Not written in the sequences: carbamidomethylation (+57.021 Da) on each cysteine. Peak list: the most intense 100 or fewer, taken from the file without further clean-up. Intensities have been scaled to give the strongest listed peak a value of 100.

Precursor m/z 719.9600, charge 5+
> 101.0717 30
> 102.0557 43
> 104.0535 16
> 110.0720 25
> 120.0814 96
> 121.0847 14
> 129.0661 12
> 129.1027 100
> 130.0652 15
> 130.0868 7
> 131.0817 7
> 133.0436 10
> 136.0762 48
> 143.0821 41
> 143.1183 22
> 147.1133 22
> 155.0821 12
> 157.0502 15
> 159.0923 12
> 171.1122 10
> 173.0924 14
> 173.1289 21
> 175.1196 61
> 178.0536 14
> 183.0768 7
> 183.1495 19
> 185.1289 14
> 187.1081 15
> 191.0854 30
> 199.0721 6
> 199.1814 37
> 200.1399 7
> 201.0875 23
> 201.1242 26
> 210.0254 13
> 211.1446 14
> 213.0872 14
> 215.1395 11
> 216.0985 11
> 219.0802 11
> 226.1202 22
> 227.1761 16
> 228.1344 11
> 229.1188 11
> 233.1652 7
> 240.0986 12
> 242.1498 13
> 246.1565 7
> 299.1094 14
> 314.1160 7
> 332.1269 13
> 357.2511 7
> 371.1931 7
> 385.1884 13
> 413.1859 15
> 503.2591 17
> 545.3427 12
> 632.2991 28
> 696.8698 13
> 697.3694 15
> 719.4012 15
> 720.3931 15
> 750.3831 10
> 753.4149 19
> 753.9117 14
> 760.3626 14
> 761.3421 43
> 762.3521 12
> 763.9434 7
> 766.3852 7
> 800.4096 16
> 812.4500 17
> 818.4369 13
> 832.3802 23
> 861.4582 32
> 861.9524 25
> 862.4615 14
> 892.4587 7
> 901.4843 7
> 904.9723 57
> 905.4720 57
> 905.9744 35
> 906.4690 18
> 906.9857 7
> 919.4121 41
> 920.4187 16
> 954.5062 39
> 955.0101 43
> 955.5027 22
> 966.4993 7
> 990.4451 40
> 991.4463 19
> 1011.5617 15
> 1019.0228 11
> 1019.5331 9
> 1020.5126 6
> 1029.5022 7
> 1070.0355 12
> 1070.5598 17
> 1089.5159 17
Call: SMNKPLEQQVSTN(+0.98)TEVSSEIYQWVRDELKR, probability 0.35; SMNKPLEQQ(+0.98)VSTNTEVSSEIYQWVRDELKR, probability 0.25; SMNKPLEQ(+0.98)QVSTNTEVSSEIYQWVRDELKR, probability 0.25; SMN(+0.98)KPLEQQVSTNTEVSSEIYQWVRDELKR, probability 0.05
From protein: DNA-binding protein SATB1 (SATB1, Q01826); Location: 356-385
Fragment ions for the leading candidate: 175.1196 [y1], 545.3427 [y4], 696.8698 [y10²⁺], 753.4149 [y11²⁺], 861.4582 [y13²⁺], 904.9723 [y14²⁺], 954.5062 [y15²⁺], 1019.0228 [y16²⁺], 219.0802 [b2], 800.4096 [b7], 200.1399 [y3-NH3²⁺], 191.0854 [a2], 371.1931 [int LEQ], 101.0717 [Imm-Q], 102.0557 [Imm-E], 104.0535 [Imm-M], 136.0762 [Imm-Y], 159.0923 [Imm-W], 697.3694 [y10²⁺ M+1], 753.9117 [y11²⁺ M+1], 861.9524 [y13²⁺ M+1], 862.4615 [y13²⁺ M+2], 905.4720 [y14²⁺ M+1], 905.9744 [y14²⁺ M+2], 906.4690 [y14²⁺ M+3], 955.0101 [y15²⁺ M+1], 1019.5331 [y16²⁺ M+1]

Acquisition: The biological material was derived from Homo sapiens. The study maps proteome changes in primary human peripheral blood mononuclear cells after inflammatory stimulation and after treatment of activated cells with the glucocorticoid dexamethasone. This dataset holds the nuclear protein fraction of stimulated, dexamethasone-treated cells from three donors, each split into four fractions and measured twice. Recorded for this sample: material: peripheral blood mononuclear cells; treatment: inflammatory stimulation plus dexamethasone; extract: nuclear proteins; method: Q Exactive LC-MS/MS. Protease for the digest: trypsin. These are HCD spectra.